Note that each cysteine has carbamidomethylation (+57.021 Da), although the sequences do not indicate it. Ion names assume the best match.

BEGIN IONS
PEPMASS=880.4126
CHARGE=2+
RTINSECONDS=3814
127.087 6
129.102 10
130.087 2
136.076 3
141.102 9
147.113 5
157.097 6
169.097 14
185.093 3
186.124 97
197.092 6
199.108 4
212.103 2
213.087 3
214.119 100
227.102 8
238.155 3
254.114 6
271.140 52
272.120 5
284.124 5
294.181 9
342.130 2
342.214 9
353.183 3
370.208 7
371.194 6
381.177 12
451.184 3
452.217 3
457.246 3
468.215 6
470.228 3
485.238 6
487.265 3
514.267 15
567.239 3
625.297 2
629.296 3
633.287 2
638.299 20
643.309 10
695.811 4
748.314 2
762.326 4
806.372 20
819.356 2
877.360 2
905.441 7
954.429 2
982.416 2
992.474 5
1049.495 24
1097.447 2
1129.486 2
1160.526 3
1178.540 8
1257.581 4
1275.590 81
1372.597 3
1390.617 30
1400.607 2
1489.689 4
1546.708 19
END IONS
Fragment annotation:
m/z 147.11: y1
m/z 294.18: y2
m/z 457.25: y3
m/z 514.27: y4
m/z 643.31: y5
m/z 806.37: y6
m/z 905.44: y7
m/z 992.47: y8
m/z 1049.50: y9
m/z 1178.54: y10
m/z 1275.59: y11
m/z 638.30: y11 2+
m/z 1390.62: y12
m/z 695.81: y12 2+
m/z 1489.69: y13
m/z 1546.71: y14
m/z 214.12: b2
m/z 271.14: b3
m/z 370.21: b4
m/z 485.24: b5
m/z 129.10: y1-H2O
m/z 130.09: y1-NH3
m/z 625.30: y5-H2O
m/z 1160.53: y10-H2O
m/z 1257.58: y11-H2O
m/z 629.30: y11-H2O 2+
m/z 1372.60: y12-H2O
m/z 197.09: b2-NH3
m/z 254.11: b3-NH3
m/z 353.18: b4-NH3
m/z 186.12: a2
m/z 342.21: a4
m/z 157.10: int. VG
m/z 185.09: int. DP-CO
m/z 199.11: int. PE-CO
m/z 213.09: int. DP
m/z 227.10: int. PE
m/z 284.12: int. PEG
m/z 342.13: int. DPE
m/z 371.19: int. VGVD
m/z 470.23: int. PEGSV
m/z 633.29: int. PEGSVY
m/z 136.08: Y immonium
Match: NVGVDPEGSVYEGYFK
Chance of being right: 99%
Formula: C80H114N18O27 | Theoretical neutral mass: 1758.8101 Da | Explained intensity: 87% | Backbone bonds with an ion: 14 of 15 | Precursor neutral mass: 1758.811 Da | Order not fixed by the main ion series: N1-V2

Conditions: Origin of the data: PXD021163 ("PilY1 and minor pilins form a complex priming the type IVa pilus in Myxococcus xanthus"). Organism: Myxococcus xanthus DK 1622. Recorded for this sample: strain: DK1622 derivative. For digestion, trypsin was used. The instrument was Q Exactive.